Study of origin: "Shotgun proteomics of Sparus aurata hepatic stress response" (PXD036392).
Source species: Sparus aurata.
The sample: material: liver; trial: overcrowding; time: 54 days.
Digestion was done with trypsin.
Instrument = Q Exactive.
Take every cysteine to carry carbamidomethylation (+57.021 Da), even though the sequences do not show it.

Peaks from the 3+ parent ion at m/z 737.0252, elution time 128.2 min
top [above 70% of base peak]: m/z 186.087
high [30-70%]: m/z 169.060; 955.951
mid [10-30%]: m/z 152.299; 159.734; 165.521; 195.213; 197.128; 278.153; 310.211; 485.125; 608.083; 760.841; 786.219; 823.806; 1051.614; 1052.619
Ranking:
  GQIPDMNSILDRDDFTIMK, low, 60%
Neutral mass: 2208.054 Da
Marked peaks: 169.060 is b2-NH3 | 186.087 is b2 | 278.153 is y2 | 955.951 is y16²⁺